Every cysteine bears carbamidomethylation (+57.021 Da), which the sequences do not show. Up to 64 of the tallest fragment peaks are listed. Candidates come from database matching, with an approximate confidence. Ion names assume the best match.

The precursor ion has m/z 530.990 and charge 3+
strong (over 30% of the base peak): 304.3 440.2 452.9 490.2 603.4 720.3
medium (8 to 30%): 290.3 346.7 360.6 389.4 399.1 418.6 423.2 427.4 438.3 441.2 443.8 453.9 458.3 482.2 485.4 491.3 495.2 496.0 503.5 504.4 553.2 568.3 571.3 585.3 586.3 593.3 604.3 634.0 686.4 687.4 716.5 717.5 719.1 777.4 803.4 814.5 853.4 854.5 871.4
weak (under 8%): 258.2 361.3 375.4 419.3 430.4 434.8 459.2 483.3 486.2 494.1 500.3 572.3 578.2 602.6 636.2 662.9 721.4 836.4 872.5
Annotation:
438.3	y4
585.3	y5 +F
686.4	y6 +T
814.5	y7 +Q
871.4	y8 +G
304.3	b5++
720.3	b6 +L
360.6	b6++
777.4	b7 +G
389.4	b7++
452.9	b8++ +Q
634.0	b11++ +TFL
719.1	b13++ +GI
482.2	y13+++ or a4
568.3	y5-NH3 or b10-H2O++
586.3	y5 iso1
687.4	y6 iso1
721.4	b6 iso1
872.5	y8 iso1
Peptide candidates:
  FR[+10.0083]PVPLGQTFLGIK[+8.0142]	0.99
Modified residues: a heavy SILAC label on R2 and a heavy SILAC label on K14
Chemical formula: C64[13C]12H121N13[15N]6O17
Intensity explained: 32%
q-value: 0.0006
Protein match: Activating signal cointegrator 1 complex subunit 3 (ASCC3, Q8N3C0)
Location: 676-689
Observed mass: 1589.948 Da
Order not fixed by the main ion series: F1-P5, G12-I13

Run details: The biological source of the sample is Homo sapiens. Sample details: strain: RPE-1; material: cell lysate; extract: GFP nanotrap immunoprecipitation; silac channels: GFP (light), GFP-SNX3 (medium), GFP-SNX12 (heavy). Digestion enzyme: trypsin. Acquisition: CID on LTQ Orbitrap Velos. Fragment masses are of low resolution, good to about 0.5 m/z.